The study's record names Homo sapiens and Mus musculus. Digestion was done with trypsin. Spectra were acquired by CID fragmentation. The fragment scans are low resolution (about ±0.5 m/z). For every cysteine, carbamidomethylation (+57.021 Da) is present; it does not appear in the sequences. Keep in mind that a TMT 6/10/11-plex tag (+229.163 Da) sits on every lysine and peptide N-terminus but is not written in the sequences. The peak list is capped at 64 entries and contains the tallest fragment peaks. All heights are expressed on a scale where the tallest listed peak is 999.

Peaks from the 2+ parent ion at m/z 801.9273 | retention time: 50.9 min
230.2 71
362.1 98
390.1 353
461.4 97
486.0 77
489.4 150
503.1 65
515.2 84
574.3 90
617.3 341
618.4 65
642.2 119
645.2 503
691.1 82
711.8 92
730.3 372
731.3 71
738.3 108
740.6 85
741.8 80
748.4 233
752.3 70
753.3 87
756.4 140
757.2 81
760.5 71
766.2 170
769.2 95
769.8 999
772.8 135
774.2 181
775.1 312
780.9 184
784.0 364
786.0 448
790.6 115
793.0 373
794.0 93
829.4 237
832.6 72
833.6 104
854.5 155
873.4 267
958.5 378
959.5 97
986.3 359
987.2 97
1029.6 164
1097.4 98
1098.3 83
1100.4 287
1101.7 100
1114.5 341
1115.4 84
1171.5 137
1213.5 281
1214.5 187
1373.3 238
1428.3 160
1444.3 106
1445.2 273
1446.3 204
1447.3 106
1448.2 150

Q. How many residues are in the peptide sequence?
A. 12 residues long.

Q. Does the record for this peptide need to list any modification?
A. No, nothing to report.

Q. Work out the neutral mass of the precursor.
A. Subtract 1.00728 from the m/z and multiply the result by 2: 1601.840 Da.

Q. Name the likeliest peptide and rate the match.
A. {"CVQLVEAAAQER": "very high"}

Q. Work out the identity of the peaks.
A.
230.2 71 ?
362.1 98 a1
390.1 353 b1
461.4 97 a2
486.0 77 y4-NH3
489.4 150 b2
503.1 65 y4
515.2 84 ?
574.3 90 y5
617.3 341 b3
618.4 65 b3 13C
642.2 119 ?
645.2 503 y6
691.1 82 ?
711.8 92 ?
730.3 372 b4
731.3 71 b4 13C
738.3 108 ?
740.6 85 ?
741.8 80 ?
748.4 233 ?
752.3 70 ?
753.3 87 ?
756.4 140 ?
757.2 81 y7-NH3
760.5 71 ?
766.2 170 ?
769.2 95 ?
769.8 999 ?
772.8 135 ?
774.2 181 y7
775.1 312 ?
780.9 184 ?
784.0 364 ?
786.0 448 ?
790.6 115 ?
793.0 373 precursor-H2O^2
794.0 93 ?
829.4 237 b5
832.6 72 ?
833.6 104 ?
854.5 155 ?
873.4 267 y8
958.5 378 b6
959.5 97 b6 13C
986.3 359 y9
987.2 97 y9 13C
1029.6 164 b7
1097.4 98 y10-NH3
1098.3 83 y10-NH3 13C
1100.4 287 b8
1101.7 100 ?
1114.5 341 y10
1115.4 84 y10 13C
1171.5 137 b9
1213.5 281 y11
1214.5 187 y11 13C
1373.3 238 ?
1428.3 160 ?
1444.3 106 ?
1445.2 273 ?
1446.3 204 ?
1447.3 106 ?
1448.2 150 ?

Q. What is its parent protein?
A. Myomegalin (Pde4dip, Q80YT7, Mus musculus), residues 375 to 386.